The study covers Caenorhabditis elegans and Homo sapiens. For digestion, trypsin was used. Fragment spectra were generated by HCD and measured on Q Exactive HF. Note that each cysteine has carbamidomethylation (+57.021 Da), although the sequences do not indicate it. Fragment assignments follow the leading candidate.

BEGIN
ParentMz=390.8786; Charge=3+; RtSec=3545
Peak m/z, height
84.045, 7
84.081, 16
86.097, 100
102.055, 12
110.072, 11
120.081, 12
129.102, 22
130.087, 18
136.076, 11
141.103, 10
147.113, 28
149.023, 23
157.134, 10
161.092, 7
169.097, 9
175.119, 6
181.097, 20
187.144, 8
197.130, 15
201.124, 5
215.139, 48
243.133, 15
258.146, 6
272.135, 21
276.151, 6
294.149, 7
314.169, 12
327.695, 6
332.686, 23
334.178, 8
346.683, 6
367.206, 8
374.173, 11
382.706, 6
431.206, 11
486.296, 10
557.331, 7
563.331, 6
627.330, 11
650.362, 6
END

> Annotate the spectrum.
147.113 [y1 +K], 294.149 [y2 +M(+15.99)], 431.206 [y3 +H], 627.330 [y5 +PV], 314.169 [y5++], 243.133 [b2 +LE], 129.102 [y1-H2O], 130.087 [y1-NH3], 367.206 [y3-CH4SO], 563.331 [y5-CH4SO], 650.362 [y6-CH4SO], 215.139 [a2], 197.130 [internal-PV], 84.045 [immonium E-H2O], 84.081 [immonium K-NH3], 86.097 [immonium L/I], 102.055 [immonium E], 110.072 [immonium H]

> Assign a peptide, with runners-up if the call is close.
{"LELTSPVHM(+15.99)K": "99%"}

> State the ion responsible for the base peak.
The peak at m/z 86.097 is immonium L/I: the immonium ion of leucine or isoleucine.